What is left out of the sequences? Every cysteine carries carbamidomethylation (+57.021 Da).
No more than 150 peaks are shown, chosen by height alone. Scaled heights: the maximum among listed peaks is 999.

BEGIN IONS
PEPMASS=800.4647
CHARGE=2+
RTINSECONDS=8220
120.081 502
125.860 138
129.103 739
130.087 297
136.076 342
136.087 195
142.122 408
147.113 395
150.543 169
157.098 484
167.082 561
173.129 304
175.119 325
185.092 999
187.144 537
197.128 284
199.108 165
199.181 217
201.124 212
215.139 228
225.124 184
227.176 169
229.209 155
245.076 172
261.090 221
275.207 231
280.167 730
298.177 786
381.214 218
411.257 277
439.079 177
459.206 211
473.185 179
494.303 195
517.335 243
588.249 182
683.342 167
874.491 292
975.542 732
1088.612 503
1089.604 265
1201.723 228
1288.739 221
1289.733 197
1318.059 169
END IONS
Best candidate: ITPSILTELDELKK
Conf.: near certain
Modifications: none
Calculated mass: 1598.9131 Da
Precursor error: +1.1 ppm
Cleavages seen: 9 of 13
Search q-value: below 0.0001
Protein: Gamma-glutamylcyclotransferase family protein YtfP (PMI3392, B4F293)
Precursor neutral mass: 1598.915 Da
Assignments:
147.113 y1
275.207 y2
517.335 y4
874.491 y7
975.542 y8
1088.612 y9
1201.723 y10
1288.739 y11
215.139 b2
129.103 y1-H2O
130.087 y1-NH3
197.128 b2-H2O
381.214 b4-H2O
494.303 b5-H2O
187.144 a2
280.167 internal PSI-H2O
298.177 internal PSI
459.206 internal TELD
1289.733 y11 13C

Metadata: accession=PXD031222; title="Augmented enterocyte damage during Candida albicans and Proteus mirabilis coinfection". The study's record names Candida albicans and Proteus mirabilis HI4320. The protease used was trypsin. Instrument = Q Exactive HF.